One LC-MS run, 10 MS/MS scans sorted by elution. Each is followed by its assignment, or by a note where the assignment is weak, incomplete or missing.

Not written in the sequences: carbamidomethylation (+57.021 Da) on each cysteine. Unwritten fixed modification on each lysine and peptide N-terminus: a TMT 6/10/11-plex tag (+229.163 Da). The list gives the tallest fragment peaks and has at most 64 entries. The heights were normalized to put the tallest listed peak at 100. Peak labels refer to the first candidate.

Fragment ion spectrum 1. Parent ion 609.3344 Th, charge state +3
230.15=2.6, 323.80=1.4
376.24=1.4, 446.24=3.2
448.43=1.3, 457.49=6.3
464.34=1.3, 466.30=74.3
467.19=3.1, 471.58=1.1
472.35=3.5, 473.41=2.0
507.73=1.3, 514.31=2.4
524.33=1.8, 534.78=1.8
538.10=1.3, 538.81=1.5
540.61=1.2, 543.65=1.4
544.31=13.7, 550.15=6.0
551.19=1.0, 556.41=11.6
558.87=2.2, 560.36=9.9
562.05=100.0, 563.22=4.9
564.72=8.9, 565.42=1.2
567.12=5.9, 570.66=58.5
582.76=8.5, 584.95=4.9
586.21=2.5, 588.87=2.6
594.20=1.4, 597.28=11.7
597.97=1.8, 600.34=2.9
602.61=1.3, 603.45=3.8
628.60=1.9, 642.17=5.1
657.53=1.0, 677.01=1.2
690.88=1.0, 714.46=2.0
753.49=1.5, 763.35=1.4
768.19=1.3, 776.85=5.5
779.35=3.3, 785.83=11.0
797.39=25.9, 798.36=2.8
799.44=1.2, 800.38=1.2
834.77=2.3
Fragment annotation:
466.30 → y6^2
514.31 → b3
603.45 → precursor-H2O^3
797.39 → b6-H3PO4
798.36 → b6-H3PO4 M+1
Putative IDs:
* ANVVTT[Phospho]PSTNRK [95%]
Backbone bonds with an ion: 2 of 11
Order not fixed by the main ion series: A1-V3, V4-T6, P7-K12

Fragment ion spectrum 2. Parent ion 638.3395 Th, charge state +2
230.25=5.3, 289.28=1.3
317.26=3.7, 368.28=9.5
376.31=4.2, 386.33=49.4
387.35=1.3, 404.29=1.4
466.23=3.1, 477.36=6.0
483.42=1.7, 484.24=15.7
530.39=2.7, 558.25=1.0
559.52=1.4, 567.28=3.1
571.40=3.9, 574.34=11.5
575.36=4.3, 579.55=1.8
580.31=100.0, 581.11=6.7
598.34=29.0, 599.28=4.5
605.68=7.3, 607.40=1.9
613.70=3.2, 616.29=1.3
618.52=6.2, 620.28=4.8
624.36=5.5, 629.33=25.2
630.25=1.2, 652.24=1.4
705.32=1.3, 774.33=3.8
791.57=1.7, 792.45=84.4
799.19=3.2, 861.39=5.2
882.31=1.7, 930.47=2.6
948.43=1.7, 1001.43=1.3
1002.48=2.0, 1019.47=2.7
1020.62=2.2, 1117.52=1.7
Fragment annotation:
317.26 → b1
376.31 → y1
386.33 → b2-H3PO4
387.35 → b2-H3PO4 M+1
466.23 → b2-H2O
477.36 → y2
483.42 → b3-H3PO4
484.24 → b2
624.36 → y3
629.33 → precursor-H2O^2
792.45 → y5
861.39 → y6-H3PO4
Putative IDs:
* SS[Phospho]PAFTK [98%]
Backbone bonds with an ion: 5 of 6
Order not fixed by the main ion series: P3-A4

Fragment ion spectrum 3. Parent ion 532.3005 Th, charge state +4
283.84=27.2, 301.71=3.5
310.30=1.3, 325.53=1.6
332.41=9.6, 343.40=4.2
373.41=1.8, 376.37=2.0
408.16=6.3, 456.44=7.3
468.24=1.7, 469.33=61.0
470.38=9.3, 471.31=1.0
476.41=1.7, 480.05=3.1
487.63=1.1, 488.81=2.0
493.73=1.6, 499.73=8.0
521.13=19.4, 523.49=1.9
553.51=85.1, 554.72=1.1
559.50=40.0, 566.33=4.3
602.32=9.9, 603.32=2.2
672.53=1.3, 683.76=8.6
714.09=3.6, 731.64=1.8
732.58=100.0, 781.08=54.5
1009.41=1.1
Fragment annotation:
283.84 → b4^2
301.71 → y3^2
332.41 → b5^2
343.40 → y4-H3PO4^2
376.37 → y1
408.16 → y5-H3PO4^2
469.33 → b3
470.38 → b3 M+1
521.13 → y9^3
553.51 → y10^3
559.50 → b7^2
566.33 → b4
602.32 → y3
603.32 → y3 M+1
683.76 → y7^2 or y8-H3PO4^2
714.09 → b10-H3PO4^2
732.58 → y8^2
781.08 → y9^2
Putative IDs:
* APAPPPKPET[Phospho]PEK [99%]
Backbone bonds with an ion: 6 of 12
Order not fixed by the main ion series: A1-A3, P6-K7, P8-T10, P11-E12

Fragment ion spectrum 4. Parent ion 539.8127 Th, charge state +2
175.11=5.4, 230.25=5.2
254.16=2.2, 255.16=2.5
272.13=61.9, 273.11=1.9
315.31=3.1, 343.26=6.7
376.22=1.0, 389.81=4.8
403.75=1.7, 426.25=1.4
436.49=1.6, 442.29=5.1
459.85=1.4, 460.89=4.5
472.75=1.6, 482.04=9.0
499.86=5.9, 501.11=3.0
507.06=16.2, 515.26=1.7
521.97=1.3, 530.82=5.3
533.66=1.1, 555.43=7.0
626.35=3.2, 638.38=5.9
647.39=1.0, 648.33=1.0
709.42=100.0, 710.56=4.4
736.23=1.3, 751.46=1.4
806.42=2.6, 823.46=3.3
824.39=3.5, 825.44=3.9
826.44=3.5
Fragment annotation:
175.11 → y1
254.16 → y2-H2O
255.16 → y2-NH3
272.13 → y2
315.31 → a1
343.26 → b1
426.25 → y4-H3PO4
442.29 → b2
507.06 → y4-NH3
530.82 → precursor-H2O^2
555.43 → b3
626.35 → b4
638.38 → y6-H3PO4
709.42 → b5-H3PO4
710.56 → b5-H3PO4 M+1
806.42 → b6-H3PO4
Putative IDs:
* IVLAT[Phospho]PR [99%]
Backbone bonds with an ion: 6 of 6
Order not fixed by the main ion series: none

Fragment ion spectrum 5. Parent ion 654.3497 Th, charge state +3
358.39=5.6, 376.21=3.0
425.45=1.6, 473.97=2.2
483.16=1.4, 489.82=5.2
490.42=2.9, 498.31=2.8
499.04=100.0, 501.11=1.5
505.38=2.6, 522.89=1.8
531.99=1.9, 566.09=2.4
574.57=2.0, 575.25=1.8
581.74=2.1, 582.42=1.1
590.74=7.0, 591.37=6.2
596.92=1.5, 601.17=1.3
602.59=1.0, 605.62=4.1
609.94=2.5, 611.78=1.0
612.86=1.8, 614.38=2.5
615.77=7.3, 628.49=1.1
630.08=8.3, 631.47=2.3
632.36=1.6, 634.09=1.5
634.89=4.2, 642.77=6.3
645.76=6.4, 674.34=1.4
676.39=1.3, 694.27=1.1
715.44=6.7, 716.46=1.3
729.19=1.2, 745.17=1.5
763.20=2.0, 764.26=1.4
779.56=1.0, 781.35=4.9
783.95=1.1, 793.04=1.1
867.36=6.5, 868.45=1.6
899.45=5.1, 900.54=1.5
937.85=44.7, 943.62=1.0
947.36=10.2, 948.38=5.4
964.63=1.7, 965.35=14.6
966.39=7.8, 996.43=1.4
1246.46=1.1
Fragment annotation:
376.21 → y1
489.82 → y7-H2O^2
499.04 → y7^2
505.38 → y2
590.74 → y9^2
614.38 → b4
715.44 → y4
716.46 → y4 M+1
781.35 → b5
899.45 → y6
900.54 → y6 M+1
947.36 → b7-H2O
948.38 → b7-H2O M+1
965.35 → b7
966.39 → b7 M+1
Putative IDs:
* SPSLS[Phospho]PSPPSPLEK [60%]
* S[Phospho]PSLSPSPPSPLEK [30%]

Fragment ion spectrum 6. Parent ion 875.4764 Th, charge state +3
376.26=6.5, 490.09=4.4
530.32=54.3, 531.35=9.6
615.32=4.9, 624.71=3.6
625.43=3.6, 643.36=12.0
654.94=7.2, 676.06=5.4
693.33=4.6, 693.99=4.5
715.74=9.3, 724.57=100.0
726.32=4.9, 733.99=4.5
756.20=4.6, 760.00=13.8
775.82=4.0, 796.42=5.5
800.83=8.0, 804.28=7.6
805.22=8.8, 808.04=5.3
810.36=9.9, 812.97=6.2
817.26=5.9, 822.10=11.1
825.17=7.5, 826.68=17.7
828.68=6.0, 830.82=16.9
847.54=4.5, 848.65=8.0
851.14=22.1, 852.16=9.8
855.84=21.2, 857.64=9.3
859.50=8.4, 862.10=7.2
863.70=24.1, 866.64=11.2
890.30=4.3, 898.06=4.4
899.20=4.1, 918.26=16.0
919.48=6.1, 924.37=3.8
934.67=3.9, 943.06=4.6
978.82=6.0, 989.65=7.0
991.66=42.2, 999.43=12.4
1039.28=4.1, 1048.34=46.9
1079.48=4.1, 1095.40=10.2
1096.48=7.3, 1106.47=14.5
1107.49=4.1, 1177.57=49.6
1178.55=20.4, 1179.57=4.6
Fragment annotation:
376.26 → y1
530.32 → y3
531.35 → y3 M+1
615.32 → b4
625.43 → y4-H2O
643.36 → y4
676.06 → y12^2
724.57 → y13^2
760.00 → y14^2
822.10 → b16-H3PO4^2
866.64 → y6-H2O
991.66 → b18^2
999.43 → b19-H3PO4^2
1048.34 → b19^2
1079.48 → b9-H3PO4
1106.47 → b8
1107.49 → b8 M+1
1177.57 → b9
1178.55 → b9 M+1
Putative IDs:
* AQSVS[Phospho]PVQAPPPGGSAQLLPGK [85%]
Backbone bonds with an ion: 7 of 21
Order not fixed by the main ion series: A1-V4, S5-Q8, P11-L18, P20-G21

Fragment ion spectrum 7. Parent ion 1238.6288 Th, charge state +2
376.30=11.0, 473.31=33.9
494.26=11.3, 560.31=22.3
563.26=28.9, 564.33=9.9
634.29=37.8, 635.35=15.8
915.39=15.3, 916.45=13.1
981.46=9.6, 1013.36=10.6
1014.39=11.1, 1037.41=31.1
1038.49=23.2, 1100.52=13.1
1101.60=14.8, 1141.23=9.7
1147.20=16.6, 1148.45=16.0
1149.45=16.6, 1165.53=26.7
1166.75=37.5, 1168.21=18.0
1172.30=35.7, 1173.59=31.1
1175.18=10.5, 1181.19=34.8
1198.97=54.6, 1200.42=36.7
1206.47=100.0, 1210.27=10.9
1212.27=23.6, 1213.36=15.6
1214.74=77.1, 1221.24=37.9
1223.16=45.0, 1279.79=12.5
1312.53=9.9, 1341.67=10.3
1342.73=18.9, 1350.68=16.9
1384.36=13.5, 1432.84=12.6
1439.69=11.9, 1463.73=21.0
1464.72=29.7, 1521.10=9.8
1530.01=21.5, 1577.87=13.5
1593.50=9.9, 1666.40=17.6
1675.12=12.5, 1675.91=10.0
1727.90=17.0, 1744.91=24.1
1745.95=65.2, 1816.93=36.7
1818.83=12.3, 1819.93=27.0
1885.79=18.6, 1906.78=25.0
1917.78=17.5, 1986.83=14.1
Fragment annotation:
376.30 → y1
473.31 → y2
494.26 → b2
560.31 → y3
563.26 → b3-H3PO4
564.33 → b3-H3PO4 M+1
634.29 → b4-H3PO4
635.35 → b4-H3PO4 M+1
915.39 → b7-H3PO4
1013.36 → b7
1037.41 → y8
1038.49 → y8 M+1
1100.52 → b9-H3PO4
1148.45 → y9-NH3
1165.53 → y9
1341.67 → b11-H3PO4
1439.69 → b11
1463.73 → y12
1727.90 → y15-NH3
1744.91 → y15
1818.83 → b16-H3PO4
1986.83 → b17-NH3
Putative IDs:
* TYS[Phospho]APAINAIQGGSFESPK [90%]
* T[Phospho]YSAPAINAIQGGSFESPK [5%]
Backbone bonds with an ion: 8 of 18
Order not fixed by the main ion series: T1-Y2, S3-A4, P5-I7, N8-I10, G12-E16

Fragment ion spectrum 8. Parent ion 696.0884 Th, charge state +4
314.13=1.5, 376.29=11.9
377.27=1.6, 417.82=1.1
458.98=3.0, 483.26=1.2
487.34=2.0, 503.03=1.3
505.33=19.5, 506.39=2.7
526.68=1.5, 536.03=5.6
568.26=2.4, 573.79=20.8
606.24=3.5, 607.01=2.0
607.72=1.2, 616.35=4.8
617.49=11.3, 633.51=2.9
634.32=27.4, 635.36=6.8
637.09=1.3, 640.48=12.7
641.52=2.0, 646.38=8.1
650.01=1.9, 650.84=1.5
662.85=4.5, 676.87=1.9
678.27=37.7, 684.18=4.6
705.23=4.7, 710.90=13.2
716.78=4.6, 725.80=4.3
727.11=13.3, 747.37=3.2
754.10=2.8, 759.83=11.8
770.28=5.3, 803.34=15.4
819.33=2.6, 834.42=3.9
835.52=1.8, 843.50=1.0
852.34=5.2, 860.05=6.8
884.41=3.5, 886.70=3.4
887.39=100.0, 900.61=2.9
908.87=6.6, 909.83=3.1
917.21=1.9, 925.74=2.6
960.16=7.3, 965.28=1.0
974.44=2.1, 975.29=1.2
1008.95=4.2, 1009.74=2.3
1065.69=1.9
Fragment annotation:
376.29 → y1
377.27 → y1 M+1
505.33 → y2 or b2
616.35 → y3-H2O
634.32 → y3
635.36 → y3 M+1
725.80 → b11^2
747.37 → y4
803.34 → b14-H3PO4^2 or b13^2
819.33 → b5-H3PO4
834.42 → y5
835.52 → y5 M+1
852.34 → b14^2
860.05 → b15-H3PO4^2
884.41 → y15^2
925.74 → b16-H3PO4^2
974.44 → b16^2
Putative IDs:
* QM[Oxidation]NMS[Phospho]PPPGNAGPVIMSIEEK [50%]
* QMNM[Oxidation]S[Phospho]PPPGNAGPVIMSIEEK [40%]

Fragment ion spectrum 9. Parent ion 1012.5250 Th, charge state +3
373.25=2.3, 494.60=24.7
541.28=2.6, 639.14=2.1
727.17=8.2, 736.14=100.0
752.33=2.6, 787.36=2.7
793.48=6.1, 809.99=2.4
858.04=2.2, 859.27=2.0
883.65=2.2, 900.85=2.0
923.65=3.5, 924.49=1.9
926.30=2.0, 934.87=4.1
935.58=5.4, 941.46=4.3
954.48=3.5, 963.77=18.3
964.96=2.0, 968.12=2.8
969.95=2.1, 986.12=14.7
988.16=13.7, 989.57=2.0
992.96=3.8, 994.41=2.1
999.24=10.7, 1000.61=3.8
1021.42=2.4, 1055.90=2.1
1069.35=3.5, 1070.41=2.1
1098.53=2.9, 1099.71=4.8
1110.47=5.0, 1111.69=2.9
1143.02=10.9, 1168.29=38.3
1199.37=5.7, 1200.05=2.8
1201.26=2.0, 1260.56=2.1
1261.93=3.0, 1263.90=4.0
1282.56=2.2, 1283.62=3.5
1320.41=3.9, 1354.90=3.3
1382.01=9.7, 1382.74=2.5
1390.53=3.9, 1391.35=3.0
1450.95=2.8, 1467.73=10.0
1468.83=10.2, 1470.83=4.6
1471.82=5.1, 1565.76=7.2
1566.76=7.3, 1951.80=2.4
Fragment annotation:
373.25 → y3
494.60 → y7^2
541.28 → b3-H3PO4
639.14 → b3
727.17 → y12-H2O^2 or y20-H2O^3
736.14 → y12^2
752.33 → b4
787.36 → y5
793.48 → y13^2
858.04 → y14^2
934.87 → y16^2
941.46 → b7-H3PO4
963.77 → y17^2
999.24 → y18^2
1021.42 → b7-H2O
1055.90 → y19^2
1110.47 → b8
1143.02 → y21^2
1199.37 → y22^2
1260.56 → y10
1263.90 → y23^2
1320.41 → y24^2
1382.01 → b24-H3PO4^2
1467.73 → b13-H3PO4
1468.83 → b13-H3PO4 M+1
1470.83 → y12
1471.82 → y12 M+1
1565.76 → b13
1566.76 → b13 M+1
Putative IDs:
* S[Phospho]LELSSLAGPGEDPLSADSLGKPTR [98%]
Backbone bonds with an ion: 15 of 24
Order not fixed by the main ion series: P10-G11, P14-L15, S16-D18, S19-L20, G21-K22, P23-R25

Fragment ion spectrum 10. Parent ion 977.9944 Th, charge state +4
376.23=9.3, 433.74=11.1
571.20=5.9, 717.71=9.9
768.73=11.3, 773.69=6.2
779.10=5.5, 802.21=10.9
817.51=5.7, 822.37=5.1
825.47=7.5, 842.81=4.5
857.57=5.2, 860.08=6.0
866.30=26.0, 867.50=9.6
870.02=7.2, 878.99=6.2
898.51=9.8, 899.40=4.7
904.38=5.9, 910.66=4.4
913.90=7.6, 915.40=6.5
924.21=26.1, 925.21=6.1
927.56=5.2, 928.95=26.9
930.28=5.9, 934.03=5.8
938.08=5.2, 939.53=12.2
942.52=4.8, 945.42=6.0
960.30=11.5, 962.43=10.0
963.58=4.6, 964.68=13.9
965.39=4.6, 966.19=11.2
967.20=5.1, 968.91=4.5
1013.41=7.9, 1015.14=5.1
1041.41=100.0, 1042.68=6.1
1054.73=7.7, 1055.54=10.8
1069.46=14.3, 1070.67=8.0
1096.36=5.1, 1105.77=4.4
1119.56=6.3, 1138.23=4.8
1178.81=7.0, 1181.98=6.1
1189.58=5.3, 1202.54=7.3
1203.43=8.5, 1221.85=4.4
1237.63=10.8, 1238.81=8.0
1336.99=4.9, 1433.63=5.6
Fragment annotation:
376.23 → y1
433.74 → y5^2
571.20 → b3
866.30 → y5
867.50 → y5 M+1
915.40 → y6-H3PO4
1013.41 → y6
1041.41 → a8
1069.46 → b8
1181.98 → y19^2
1237.63 → b10
1433.63 → b12
Putative IDs:
* ILDPNTGEPAPVLSS[Phospho]PPPADVSTFLAFPS[Phospho]PEK [40%]
* ILDPNTGEPAPVLSSPPPADVS[Phospho]TFLAFPS[Phospho]PEK [30%]
* ILDPNTGEPAPVLSSPPPADVST[Phospho]FLAFPS[Phospho]PEK [15%]

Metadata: Derived from Homo sapiens. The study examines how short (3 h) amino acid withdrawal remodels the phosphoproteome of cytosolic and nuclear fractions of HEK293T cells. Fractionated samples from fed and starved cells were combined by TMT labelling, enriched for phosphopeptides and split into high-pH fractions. Peptides were generated by digestion with trypsin. Mass spectrometer: Orbitrap Fusion Lumos. Fragmentation method: CID. Low-resolution MS/MS; allow 0.5 m/z on fragment masses.